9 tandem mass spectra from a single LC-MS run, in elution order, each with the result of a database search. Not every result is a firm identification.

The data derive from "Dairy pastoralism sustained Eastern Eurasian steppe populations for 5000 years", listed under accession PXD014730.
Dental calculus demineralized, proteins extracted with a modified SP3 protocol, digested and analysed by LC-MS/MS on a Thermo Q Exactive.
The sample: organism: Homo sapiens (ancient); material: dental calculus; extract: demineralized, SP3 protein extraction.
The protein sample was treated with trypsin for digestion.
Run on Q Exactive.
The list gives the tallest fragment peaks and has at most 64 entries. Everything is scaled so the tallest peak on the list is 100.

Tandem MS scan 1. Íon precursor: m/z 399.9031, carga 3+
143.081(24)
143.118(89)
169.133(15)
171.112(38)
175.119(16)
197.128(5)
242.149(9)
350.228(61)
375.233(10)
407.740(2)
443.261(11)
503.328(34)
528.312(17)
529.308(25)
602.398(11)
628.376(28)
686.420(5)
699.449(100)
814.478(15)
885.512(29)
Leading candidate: AAVAAQLLAVDR
Probability: 95%
Fragment assignments: 175.119 -> y1; 686.420 -> y6; 814.478 -> y7; 407.740 -> y7++; 885.512 -> y8; 443.261 -> y8++; 528.312 -> y10++; 143.081 -> b2; 242.149 -> b3

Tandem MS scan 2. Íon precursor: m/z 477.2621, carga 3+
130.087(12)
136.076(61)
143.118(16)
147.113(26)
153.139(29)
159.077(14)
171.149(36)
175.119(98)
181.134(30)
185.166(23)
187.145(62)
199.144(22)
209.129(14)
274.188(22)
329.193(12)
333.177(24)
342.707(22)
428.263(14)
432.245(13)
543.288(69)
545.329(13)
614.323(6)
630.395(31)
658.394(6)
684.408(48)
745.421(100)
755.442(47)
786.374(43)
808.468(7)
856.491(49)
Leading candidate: RTAVDAGDVLVADK
Probability: 99%
Fragment assignments: 147.113 -> y1; 333.177 -> y3; 432.245 -> y4; 545.329 -> y5; 329.193 -> b3; 428.263 -> b4; 543.288 -> b5; 614.323 -> b6; 786.374 -> b8; 130.087 -> y1-NH3

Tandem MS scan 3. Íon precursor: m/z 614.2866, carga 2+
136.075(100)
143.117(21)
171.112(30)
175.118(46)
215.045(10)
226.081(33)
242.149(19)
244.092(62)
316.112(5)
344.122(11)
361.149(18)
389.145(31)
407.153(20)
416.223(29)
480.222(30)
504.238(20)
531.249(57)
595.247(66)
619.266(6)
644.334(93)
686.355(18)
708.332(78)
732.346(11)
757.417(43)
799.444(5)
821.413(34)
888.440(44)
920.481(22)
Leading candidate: ENYLIDSM[Oxidation]AR
Probability: 98%
Fragment assignments: 175.118 -> y1; 480.222 -> y4; 595.247 -> y5; 708.332 -> y6; 821.413 -> y7; 244.092 -> b2; 407.153 -> b3; 416.223 -> y4-CH4SO; 531.249 -> y5-CH4SO; 644.334 -> y6-CH4SO; 757.417 -> y7-CH4SO; 920.481 -> y8-CH4SO; 226.081 -> b2-H2O; 389.145 -> b3-H2O; 136.075 -> immonium Y
Probable co-eluting peptide: VAAVGVIDAEER (2+), giving 171.112 -> b2; 242.149 -> b3; 504.238 -> y4; 619.266 -> y5; 732.346 -> y6; 888.440 -> y8

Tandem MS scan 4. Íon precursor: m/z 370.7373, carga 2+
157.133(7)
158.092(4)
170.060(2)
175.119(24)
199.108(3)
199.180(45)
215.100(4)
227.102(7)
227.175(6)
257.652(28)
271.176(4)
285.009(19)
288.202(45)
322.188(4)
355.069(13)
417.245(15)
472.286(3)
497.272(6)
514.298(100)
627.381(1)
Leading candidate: ILPAQAK
Probability: 65%
Fragment assignments: 417.245 -> y4; 514.298 -> y5; 257.652 -> y5++; 627.381 -> y6; 227.175 -> b2; 497.272 -> y5-NH3; 199.180 -> a2

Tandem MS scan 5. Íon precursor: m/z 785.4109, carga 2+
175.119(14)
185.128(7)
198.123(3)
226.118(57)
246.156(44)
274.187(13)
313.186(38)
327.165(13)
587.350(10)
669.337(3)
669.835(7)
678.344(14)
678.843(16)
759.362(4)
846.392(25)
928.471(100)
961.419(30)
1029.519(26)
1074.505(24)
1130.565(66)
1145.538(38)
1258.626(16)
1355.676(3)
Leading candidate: ITPQTTPEDIAEVR
Probability: 99%
Fragment assignments: 175.119 -> y1; 274.187 -> y2; 587.350 -> y5; 928.471 -> y8; 1029.519 -> y9; 1130.565 -> y10; 1258.626 -> y11; 1355.676 -> y12; 678.344 -> y12++; 669.337 -> y12-H2O++; 669.835 -> y12-NH3++; 185.128 -> internal IA; 198.123 -> internal PQ-CO; 226.118 -> internal PQ; 327.165 -> internal TPQ; 678.843 -> y12++ isotope

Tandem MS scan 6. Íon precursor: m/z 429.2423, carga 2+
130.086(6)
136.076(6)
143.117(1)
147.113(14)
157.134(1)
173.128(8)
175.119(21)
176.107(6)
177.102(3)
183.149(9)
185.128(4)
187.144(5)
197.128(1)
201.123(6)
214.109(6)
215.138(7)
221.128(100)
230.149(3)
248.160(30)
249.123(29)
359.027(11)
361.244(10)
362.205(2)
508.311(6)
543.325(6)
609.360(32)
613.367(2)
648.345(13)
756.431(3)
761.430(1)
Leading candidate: TFTFITK
Probability: 95%
Fragment assignments: 147.113 -> y1; 248.160 -> y2; 361.244 -> y3; 508.311 -> y4; 609.360 -> y5; 756.431 -> y6; 249.123 -> b2; 130.086 -> y1-NH3; 230.149 -> y2-H2O; 221.128 -> a2; 187.144 -> internal IT-CO; 197.128 -> internal IT-H2O; 215.138 -> internal IT; 362.205 -> internal TFI

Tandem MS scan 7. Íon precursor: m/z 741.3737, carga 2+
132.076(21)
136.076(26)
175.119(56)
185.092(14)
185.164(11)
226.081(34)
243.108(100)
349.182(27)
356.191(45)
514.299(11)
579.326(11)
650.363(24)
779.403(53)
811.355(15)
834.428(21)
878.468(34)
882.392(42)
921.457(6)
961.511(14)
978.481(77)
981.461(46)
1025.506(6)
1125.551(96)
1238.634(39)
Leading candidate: no peptide assigned

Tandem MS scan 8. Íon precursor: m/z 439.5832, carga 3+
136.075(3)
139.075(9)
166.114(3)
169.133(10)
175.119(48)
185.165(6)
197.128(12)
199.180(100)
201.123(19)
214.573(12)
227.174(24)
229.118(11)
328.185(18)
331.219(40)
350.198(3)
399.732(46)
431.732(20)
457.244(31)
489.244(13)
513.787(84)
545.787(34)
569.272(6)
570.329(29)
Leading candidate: LLLDVIGM[Oxidation]DRR
Probability: 75%
Fragment assignments: 175.119 -> y1; 331.219 -> y2; 166.114 -> y2++; 431.732 -> y7++; 489.244 -> y8++; 545.787 -> y9++; 227.174 -> b2; 399.732 -> y7-CH4SO++; 457.244 -> y8-CH4SO++; 513.787 -> y9-CH4SO++; 199.180 -> a2; 201.123 -> internal LD-CO; 229.118 -> internal LD; 328.185 -> internal LDV

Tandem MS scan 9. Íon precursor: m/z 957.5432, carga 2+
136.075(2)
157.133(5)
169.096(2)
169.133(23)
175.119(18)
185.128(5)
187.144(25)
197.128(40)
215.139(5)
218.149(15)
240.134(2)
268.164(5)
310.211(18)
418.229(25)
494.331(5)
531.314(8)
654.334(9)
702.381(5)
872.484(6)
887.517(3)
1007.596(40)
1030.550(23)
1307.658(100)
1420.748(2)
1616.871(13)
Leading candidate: none found